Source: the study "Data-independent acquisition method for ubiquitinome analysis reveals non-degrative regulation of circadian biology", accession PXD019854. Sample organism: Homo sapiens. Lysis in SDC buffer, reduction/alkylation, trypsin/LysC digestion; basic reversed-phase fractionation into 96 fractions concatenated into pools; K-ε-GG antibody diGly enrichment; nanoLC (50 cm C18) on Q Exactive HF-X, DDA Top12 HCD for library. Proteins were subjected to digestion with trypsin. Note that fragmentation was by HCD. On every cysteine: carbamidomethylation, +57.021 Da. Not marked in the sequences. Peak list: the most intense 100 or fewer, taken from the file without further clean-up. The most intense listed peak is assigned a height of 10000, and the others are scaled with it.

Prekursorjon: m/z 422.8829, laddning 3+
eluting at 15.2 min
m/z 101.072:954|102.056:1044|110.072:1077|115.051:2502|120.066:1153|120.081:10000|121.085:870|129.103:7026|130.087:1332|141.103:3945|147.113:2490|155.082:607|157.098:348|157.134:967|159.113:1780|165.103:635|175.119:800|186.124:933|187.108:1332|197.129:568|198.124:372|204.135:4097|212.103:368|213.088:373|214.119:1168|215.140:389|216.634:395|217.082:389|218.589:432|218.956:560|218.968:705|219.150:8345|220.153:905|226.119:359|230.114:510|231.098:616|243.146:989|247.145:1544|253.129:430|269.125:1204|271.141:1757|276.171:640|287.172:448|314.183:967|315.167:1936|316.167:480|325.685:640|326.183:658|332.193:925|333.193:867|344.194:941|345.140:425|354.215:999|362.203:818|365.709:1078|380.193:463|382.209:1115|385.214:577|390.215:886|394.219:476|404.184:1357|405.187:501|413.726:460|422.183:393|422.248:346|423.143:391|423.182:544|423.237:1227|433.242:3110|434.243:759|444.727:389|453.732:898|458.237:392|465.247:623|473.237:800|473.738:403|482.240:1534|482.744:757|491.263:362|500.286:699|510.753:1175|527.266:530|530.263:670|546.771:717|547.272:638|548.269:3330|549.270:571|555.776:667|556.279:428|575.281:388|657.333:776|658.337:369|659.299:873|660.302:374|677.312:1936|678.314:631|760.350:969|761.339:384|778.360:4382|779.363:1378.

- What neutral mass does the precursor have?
  1265.627 Da, which is the difference m/z − 1.00728 multiplied by 3.

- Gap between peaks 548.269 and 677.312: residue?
  Taking the difference yields 129.043, in agreement with glutamate (E), residue mass 129.043.

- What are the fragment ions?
  immonium F = 120.081, a2 = 219.150, y1-H2O = 129.103, y7 = 778.360, y2 = 204.135, y5 = 548.269, y4 = 433.242, y1 = 147.113, y3-NH3 = 315.167, y6 = 677.312, b2 = 247.145, y7 iso1 = 779.363, y1-NH3 = 130.087, y2-NH3 = 187.108, y8^2 = 510.753, immonium E = 102.056, y7-H2O = 760.350, y3-H2O = 314.183, immonium Q = 101.072, int(K(gg)T) = 344.194, y2-H2O = 186.124, y3 = 332.193, a2 iso1 = 220.153, int(FK(gg)) = 390.215, y6-H2O = 659.299, immonium F iso1 = 121.085, int(K(gg)TE) = 473.237, y4 iso1 = 434.243, y5-H2O = 530.263, int(K(gg)T-H2O) = 326.183, y6 iso1 = 678.314, int(TE) = 231.098, y5 iso1 = 549.270, int(TQ) = 230.114, y3-NH3 iso1 = 316.167, int(DTQ) = 345.140, int(DT) = 217.082, y9-H2O^2 = 575.281, y7-NH3 = 761.339, y6-H2O iso1 = 660.302, int(TE-H2O) = 213.088, int(TQ-H2O) = 212.103, int(FK(gg)T) = 491.263

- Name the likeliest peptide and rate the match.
  VFK(gg)TEDTQGK
Estimated confidence: almost certain, 99%
Lower-ranked matches: none in contention

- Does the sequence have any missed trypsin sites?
  Missed cleavages: none.

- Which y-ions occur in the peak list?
  y1, y2, y3, y4, y5, y6, y7 and y8.

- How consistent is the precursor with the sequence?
  Calculation gives m/z 422.8823, hence an error of +1.3 ppm.

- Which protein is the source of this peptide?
  Kinase D-interacting substrate of 220 kDa (KIDINS220, Q9ULH0), residues 639 to 648.